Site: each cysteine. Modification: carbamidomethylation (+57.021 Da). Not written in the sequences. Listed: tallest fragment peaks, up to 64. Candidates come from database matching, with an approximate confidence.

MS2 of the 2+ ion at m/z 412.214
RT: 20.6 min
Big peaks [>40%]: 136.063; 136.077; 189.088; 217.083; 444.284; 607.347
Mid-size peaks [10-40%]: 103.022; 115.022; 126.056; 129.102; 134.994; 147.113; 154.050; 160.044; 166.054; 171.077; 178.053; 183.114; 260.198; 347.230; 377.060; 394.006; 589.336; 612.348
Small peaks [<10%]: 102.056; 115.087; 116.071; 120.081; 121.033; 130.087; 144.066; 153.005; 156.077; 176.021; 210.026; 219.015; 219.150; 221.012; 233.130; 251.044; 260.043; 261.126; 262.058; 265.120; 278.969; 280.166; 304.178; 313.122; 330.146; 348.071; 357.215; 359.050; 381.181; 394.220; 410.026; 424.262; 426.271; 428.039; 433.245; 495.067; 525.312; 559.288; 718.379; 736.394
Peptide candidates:
#1 SEYPSIK: firm
Chemical formula: C37H58N8O13; Explained intensity: 53%; Bond coverage: 6 of 6; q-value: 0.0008; Taxon: Homo sapiens; Residues whose order the peaks leave open: none
Labelled peaks: 102.056 Imm-E; 129.102 y1-H2O; 130.087 y1-NH3; 136.077 Imm-Y; 147.113 y1; 189.088 a2; 217.083 b2; 233.130 int(YP-CO); 260.198 y2; 261.126 int(YP); 304.178 y5²⁺; 347.230 y3; 426.271 y4-H2O; 444.284 y4; 589.336 y5-H2O; 607.347 y5; 718.379 y6-H2O; 736.394 y6

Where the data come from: In terms of species, the sample is from Homo sapiens. Sample details: genotype: PCSK1 knockout. The protease here was trypsin. The experiment used Orbitrap Exploris 480 as its mass spectrometer.